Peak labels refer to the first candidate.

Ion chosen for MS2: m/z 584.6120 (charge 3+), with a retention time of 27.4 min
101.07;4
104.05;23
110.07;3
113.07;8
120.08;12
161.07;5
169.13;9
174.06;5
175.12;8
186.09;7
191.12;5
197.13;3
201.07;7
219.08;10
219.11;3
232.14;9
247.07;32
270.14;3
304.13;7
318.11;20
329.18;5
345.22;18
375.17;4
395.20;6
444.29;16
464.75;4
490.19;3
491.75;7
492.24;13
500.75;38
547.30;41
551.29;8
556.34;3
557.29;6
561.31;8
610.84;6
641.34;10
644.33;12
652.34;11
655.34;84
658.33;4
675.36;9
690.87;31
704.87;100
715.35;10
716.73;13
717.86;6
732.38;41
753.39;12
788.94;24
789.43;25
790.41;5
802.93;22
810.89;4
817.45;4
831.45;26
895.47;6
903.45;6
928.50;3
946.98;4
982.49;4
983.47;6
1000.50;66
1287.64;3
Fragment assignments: y(1) +R at 175.12, y(5) at 551.29, y(6) +T at 652.34, y(7)++ +H at 395.20, y(8) +N at 903.45, y(9) +P at 1000.50, y(9)++ at 500.75, y(10)++ +I at 557.29, y(12) +SS at 1287.64, y(12)++ at 644.33, y(13)++ +F at 717.86, y(15)++ +DA at 810.89, b(2) +MD at 247.07, b(3) +A at 318.11, y(9)-H2O at 982.49, y(9)-NH3 at 983.47, y(9)-H2O++ at 491.75, y(9)-NH3++ at 492.24, a(2) at 219.08, Imm-M at 104.05, Imm-H at 110.07, Imm-F at 120.08
Match: MDAFSSIPNHTGFTAR, secure
Calculated monoisotopic mass: 1750.8097 Da | Error: +2.5 ppm | Bond coverage: 11 of 15 | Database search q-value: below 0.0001 | Protein's organism: Akkermansia muciniphila | Order not fixed by the main ion series: G12-A15
Looks chimeric with: GMPVRDTGRPIEVPVGQCVLGR (4+), giving y(2) at 232.14, y(3) at 345.22, y(4) at 444.29, y(5) at 547.30, y(6) at 675.36, y(7) at 732.38, y(8) at 831.45, y(9) at 928.50

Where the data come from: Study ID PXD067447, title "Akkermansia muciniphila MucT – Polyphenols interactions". Sample origin: Akkermansia muciniphila ATCC BAA-835. The sample: strain: MucT (ATCC BAA-835); material: cells; medium: basal medium; treatment: vehicle control; time: 21 h. Proteins were proteolysed with trypsin. MS instrument: Orbitrap Exploris 480 | fragmentation: HCD.